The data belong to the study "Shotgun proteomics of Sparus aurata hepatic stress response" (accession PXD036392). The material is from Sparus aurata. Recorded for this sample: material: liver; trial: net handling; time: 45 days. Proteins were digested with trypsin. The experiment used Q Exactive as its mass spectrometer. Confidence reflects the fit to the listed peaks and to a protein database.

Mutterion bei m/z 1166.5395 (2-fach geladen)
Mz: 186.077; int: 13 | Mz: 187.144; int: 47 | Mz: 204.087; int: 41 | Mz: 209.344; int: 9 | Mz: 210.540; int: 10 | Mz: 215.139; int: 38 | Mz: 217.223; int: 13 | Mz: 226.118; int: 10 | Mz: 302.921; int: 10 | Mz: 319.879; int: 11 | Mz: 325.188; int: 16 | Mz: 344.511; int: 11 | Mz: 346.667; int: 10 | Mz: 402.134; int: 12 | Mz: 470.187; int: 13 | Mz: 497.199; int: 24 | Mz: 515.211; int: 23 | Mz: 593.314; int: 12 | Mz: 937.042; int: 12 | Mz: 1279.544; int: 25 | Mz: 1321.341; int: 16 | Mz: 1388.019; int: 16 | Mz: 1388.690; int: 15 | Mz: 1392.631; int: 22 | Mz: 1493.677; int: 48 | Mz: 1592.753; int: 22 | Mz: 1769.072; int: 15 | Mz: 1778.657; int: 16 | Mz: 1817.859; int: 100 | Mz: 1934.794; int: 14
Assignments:
1817.859,y17
1493.677,y13
187.144,internal TL-CO
215.139,internal TL
1279.544,y11
497.199,b5-H2O
515.211,b5
1392.631,y12
1592.753,y14
325.188,internal PGAV
226.118,internal APG
Ranked matches:
1. EAENAPGAVTLDEVARMDEDTV (confidence 60%)
2. other (confidence 40%)
Neutral mass: 2331.064 Da